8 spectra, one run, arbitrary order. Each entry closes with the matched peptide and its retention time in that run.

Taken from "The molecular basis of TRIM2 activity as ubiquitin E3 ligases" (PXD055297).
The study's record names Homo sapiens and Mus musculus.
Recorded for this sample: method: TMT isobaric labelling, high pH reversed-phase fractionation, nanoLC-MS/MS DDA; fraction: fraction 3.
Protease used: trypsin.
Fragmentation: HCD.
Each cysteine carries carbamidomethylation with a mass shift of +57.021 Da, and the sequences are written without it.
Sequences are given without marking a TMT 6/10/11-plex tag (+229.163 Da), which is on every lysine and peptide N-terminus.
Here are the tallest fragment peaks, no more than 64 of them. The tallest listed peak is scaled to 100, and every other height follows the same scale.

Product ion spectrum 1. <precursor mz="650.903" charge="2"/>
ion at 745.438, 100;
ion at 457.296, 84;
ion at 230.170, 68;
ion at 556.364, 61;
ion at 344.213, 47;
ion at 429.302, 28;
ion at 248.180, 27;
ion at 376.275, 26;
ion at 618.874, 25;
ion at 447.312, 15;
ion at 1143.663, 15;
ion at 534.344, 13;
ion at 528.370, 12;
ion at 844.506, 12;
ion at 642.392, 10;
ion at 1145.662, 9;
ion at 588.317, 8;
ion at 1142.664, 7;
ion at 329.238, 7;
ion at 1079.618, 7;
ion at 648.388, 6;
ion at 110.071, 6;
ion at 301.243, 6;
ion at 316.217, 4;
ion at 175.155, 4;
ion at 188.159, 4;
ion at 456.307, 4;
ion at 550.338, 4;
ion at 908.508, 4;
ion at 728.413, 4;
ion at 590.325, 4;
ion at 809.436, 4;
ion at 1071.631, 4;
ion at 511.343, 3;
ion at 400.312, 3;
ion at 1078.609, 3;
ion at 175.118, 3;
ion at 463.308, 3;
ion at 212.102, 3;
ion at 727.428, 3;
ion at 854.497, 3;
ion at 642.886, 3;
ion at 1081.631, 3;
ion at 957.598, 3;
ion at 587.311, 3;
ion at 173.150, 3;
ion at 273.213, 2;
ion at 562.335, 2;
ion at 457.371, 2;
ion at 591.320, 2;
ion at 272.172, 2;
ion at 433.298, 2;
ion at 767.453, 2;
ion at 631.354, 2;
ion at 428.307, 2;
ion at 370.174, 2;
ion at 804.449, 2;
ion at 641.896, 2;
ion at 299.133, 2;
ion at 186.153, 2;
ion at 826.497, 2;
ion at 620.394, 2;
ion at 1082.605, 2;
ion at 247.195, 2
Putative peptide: NLVPNSAK (high, 99%)
Ions assigned:
internal PN 212.10
tag ion 230.17
internal PNS 299.13
a1 316.22
b1 344.21
internal PNSA 370.17
y1 376.28
a2 429.30
y2 447.31
b2 457.30
a3 528.37
y3 534.34
b3 556.36
y4-NH3 631.35
parent-H2O²⁺ 641.90
parent-NH3²⁺ 642.39
y4 648.39
y5-H2O 727.43
y5-NH3 728.41
y5 745.44
b5 767.45
y6-H2O 826.50
y6 844.51
b6 854.50
b7-NH3 908.51
y7 957.60
RT: 38.6 min

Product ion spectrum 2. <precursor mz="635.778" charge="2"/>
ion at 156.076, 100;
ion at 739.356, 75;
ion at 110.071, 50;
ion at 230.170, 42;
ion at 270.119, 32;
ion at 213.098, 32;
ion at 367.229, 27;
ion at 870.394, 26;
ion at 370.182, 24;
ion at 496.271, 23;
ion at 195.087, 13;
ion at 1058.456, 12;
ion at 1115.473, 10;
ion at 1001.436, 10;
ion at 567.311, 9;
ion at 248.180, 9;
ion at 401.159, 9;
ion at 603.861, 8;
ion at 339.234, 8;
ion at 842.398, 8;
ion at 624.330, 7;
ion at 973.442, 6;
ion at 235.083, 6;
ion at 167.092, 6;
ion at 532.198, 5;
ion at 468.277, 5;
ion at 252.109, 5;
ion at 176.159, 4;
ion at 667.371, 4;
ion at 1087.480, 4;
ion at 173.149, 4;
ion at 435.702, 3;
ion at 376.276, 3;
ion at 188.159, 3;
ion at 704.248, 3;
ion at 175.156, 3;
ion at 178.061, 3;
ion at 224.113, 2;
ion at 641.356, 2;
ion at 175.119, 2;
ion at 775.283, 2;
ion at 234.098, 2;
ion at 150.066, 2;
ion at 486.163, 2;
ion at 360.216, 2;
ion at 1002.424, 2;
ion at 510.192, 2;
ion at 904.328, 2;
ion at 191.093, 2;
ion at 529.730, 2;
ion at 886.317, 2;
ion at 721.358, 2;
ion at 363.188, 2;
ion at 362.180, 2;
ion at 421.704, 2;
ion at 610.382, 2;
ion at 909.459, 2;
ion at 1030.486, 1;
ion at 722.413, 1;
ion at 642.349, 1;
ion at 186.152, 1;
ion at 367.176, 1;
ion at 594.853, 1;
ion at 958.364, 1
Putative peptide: HEAGDMMGGH (high, 99%)
Ions assigned:
Imm-H 110.07
y1 156.08
y2-H2O 195.09
y2 213.10
tag ion 230.17
y3-H2O 252.11
y3 270.12
a1 339.23
b1 367.23
b5²⁺ 370.18
y4 401.16
b6²⁺ 435.70
a2 468.28
b2 496.27
b8²⁺ 529.73
y5 532.20
b3 567.31
b4 624.33
y7 704.25
b5 739.36
y8 775.28
a6 842.40
b6 870.39
y9-H2O 886.32
y9 904.33
a7 973.44
b7 1001.44
b8 1058.46
a9 1087.48
b9 1115.47
RT: 19.0 min

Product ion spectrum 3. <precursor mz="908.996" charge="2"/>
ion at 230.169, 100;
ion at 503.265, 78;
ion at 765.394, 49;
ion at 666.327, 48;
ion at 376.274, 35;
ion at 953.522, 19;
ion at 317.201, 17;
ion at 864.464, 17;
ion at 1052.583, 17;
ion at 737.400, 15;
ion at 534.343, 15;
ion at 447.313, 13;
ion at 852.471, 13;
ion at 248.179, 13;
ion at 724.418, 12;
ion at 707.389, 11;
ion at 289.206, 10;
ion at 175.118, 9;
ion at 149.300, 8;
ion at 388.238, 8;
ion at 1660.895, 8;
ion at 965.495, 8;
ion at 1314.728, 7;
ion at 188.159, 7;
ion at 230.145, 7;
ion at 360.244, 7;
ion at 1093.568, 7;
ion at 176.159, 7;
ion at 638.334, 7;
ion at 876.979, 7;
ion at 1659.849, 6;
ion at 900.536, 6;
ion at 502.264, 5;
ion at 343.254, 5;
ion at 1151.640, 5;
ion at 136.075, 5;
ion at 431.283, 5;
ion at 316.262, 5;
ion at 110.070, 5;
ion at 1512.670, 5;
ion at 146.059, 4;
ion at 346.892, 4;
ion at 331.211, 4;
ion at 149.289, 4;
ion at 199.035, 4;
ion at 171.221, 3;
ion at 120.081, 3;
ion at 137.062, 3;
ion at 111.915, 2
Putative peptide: SADYVVTGAW(kyn)SAK (fairly high, 90%)
Ions assigned:
Imm-Y 136.08
tag ion 230.17
a1 289.21
b1 317.20
a2 360.24
y1 376.27
b2 388.24
y2 447.31
b3 503.27
y3 534.34
a4 638.33
b4 666.33
y4-NH3 707.39
y4 724.42
a5 737.40
b5 765.39
y6 852.47
b6 864.46
y7 953.52
y8 1052.58
b9 1093.57
y10 1314.73
RT: 60.0 min

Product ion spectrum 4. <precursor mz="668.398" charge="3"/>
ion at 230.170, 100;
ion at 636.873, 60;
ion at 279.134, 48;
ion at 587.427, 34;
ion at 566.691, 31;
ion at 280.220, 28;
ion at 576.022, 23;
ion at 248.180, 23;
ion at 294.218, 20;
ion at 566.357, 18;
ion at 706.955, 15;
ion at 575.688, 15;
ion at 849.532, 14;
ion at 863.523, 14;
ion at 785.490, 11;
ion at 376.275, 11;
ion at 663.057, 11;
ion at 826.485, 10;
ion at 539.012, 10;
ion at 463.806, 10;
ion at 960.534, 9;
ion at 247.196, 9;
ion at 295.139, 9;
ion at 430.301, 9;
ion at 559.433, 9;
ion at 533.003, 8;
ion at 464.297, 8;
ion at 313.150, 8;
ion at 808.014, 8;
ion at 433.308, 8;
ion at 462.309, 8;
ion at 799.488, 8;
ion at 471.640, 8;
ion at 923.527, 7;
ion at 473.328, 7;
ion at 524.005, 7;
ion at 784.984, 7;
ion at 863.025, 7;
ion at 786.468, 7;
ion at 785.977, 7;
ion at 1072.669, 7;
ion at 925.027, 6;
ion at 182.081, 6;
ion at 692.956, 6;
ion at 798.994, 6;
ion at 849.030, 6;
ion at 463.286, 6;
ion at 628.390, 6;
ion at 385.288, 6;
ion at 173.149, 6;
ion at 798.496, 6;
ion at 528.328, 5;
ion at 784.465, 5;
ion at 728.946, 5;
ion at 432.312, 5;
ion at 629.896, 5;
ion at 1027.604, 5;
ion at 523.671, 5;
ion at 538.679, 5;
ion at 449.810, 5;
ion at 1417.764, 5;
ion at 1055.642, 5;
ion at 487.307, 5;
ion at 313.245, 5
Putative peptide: KPLEEKPSQPY (high, 99%)
Ions assigned:
y1 182.08
tag ion 230.17
y2 279.13
b1²⁺ 294.22
internal PSQ-H2O 295.14
internal PSQ 313.15
b4²⁺ 463.81
b5²⁺ 528.33
a1 559.43
b1 587.43
b6²⁺ 706.96
b8²⁺ 798.99
b8²⁺ iso1 799.49
internal PLEEK 826.49
b9²⁺ 863.03
b9²⁺ iso1 863.52
b5 1055.64
RT: 42.7 min

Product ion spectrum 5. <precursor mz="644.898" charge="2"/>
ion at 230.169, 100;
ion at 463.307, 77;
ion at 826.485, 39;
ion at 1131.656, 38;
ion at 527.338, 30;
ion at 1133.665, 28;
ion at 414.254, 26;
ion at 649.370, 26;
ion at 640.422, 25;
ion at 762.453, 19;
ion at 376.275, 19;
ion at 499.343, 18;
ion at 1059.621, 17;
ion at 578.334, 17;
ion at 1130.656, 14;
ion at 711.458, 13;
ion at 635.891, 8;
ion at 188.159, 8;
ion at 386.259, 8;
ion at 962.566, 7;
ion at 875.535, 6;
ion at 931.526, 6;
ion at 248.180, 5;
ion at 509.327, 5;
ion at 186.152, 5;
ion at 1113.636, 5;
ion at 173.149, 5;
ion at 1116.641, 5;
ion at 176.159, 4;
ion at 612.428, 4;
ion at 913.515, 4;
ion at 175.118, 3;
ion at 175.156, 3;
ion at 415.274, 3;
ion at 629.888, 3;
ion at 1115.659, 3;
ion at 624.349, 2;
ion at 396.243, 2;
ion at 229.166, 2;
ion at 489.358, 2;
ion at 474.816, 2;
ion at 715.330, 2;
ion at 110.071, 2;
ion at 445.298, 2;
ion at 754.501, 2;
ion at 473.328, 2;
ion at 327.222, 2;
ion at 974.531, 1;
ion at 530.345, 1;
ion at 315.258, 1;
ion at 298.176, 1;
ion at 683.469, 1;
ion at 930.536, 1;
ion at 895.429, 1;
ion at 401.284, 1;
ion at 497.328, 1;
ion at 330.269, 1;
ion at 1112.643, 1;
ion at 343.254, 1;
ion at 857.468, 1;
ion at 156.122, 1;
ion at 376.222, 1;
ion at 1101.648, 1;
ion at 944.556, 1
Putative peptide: PSLLADSK (high, 99%)
Ions assigned:
tag ion 230.17
b1 327.22
y1 376.28
a2 386.26
b2-H2O 396.24
b2 414.25
y2-H2O 445.30
y2 463.31
a3 499.34
b3-H2O 509.33
b3 527.34
y3 578.33
a4 612.43
parent-H2O²⁺ 635.89
b4 640.42
y4 649.37
b5 711.46
y5 762.45
b6 826.49
y6 875.54
b7 913.52
y7-H2O 944.56
y7 962.57
RT: 51.8 min

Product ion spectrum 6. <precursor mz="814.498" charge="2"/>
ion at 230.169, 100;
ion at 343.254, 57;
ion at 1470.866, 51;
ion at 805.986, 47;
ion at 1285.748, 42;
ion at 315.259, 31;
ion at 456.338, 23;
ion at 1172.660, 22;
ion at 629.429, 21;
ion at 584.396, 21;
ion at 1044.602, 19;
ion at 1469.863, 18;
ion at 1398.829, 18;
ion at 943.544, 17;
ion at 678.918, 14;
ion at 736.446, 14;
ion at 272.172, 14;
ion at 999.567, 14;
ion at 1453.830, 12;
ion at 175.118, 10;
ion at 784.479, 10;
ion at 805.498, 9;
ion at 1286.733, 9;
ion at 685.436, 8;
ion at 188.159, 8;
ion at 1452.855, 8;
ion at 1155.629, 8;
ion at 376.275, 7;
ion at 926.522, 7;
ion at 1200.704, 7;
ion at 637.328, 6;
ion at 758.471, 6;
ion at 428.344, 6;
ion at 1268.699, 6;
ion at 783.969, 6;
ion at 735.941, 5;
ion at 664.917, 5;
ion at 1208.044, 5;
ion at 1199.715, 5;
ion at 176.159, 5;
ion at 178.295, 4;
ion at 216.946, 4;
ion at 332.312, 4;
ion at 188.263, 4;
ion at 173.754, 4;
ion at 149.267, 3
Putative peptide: LLQTGQEKPR (high, 99%)
Ions assigned:
y1 175.12
tag ion 230.17
y2 272.17
a1 315.26
b1 343.25
a2 428.34
b2 456.34
b3 584.40
y3 629.43
b8²⁺ 678.92
b4 685.44
y4 758.47
parent-H2O²⁺ 805.50
parent-NH3²⁺ 805.99
y6-NH3 926.52
y6 943.54
b7 999.57
y7 1044.60
y8-NH3 1155.63
y8 1172.66
y9 1285.75
RT: 36.2 min

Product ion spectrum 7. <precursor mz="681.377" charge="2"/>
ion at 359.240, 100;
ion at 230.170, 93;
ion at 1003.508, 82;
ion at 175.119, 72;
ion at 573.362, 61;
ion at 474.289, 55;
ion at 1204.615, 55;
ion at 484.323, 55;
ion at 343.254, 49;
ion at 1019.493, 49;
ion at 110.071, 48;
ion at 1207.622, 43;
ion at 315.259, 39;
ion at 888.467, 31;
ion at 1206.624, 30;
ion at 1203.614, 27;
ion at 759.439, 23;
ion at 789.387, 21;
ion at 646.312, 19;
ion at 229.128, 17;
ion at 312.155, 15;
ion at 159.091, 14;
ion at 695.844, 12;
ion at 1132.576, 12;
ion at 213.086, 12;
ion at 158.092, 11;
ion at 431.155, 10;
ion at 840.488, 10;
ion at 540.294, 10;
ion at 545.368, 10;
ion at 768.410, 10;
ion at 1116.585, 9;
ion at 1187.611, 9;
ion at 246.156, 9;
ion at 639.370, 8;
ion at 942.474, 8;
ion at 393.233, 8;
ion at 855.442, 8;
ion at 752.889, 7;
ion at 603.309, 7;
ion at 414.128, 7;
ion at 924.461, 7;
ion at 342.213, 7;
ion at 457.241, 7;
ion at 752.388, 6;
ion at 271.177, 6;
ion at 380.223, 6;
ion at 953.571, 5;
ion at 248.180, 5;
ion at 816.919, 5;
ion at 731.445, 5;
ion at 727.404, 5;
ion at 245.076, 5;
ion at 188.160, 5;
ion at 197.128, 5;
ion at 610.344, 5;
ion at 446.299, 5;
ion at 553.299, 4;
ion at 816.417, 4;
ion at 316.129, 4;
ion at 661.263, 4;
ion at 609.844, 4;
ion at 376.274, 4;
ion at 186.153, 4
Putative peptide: IMVWEDLAR (high, 99%)
Ions assigned:
y1-NH3 158.09
Imm-W 159.09
y1 175.12
y2-NH3 229.13
tag ion 230.17
internal ED 245.08
y2 246.16
a1 315.26
internal WE 316.13
y3-NH3 342.21
b1 343.25
y3 359.24
internal WED 431.16
a2 446.30
y4-NH3 457.24
b2 474.29
a3 545.37
b3 573.36
y5 603.31
a4 731.45
b4 759.44
y6 789.39
b6 1003.51
y8 1019.49
b7 1116.59
RT: 85.1 min

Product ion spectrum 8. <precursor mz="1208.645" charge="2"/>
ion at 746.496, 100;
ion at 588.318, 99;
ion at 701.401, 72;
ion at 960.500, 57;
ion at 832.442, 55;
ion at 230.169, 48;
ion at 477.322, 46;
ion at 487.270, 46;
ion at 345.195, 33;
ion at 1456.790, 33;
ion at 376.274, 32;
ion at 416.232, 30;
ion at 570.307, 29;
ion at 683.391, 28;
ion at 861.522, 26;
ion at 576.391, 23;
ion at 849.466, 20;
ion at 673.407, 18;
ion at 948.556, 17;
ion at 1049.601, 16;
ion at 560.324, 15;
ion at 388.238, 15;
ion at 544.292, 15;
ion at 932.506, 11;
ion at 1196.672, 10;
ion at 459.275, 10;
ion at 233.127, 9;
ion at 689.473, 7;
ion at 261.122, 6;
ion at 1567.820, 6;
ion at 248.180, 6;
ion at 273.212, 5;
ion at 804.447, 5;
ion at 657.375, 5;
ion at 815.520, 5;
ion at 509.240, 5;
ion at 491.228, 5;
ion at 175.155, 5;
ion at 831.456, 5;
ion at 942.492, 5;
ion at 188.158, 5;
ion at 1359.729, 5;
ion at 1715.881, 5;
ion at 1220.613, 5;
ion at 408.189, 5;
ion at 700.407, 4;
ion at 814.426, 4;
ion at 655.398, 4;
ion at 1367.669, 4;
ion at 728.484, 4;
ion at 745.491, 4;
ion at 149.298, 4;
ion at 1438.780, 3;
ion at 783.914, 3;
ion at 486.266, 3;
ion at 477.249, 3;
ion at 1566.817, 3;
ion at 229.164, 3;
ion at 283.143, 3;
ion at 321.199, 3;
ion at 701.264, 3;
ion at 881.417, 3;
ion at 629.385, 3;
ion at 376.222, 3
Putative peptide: DAATIMQPYFTSN(deam)GLVTK (high, 99%)
Ions assigned:
tag ion 230.17
internal PY-CO 233.13
internal PY 261.12
b1 345.20
y1 376.27
a2 388.24
internal PYF 408.19
b2 416.23
a3 459.28
y2 477.32
b3 487.27
internal PYFT 509.24
a4 560.32
b4-H2O 570.31
y3 576.39
b4 588.32
a5 673.41
b5-H2O 683.39
y4 689.47
b5 701.40
y5-H2O 728.48
y5 746.50
y12-H2O²⁺ 783.91
a6 804.45
b6-H2O 814.43
b6 832.44
y6 861.52
a7 932.51
b7-H2O 942.49
y7 948.56
b7 960.50
y8 1049.60
y9 1196.67
b9 1220.61
y10 1359.73
y11-H2O 1438.78
y11 1456.79
y12-NH3 1567.82
y13 1715.88
RT: 84.6 min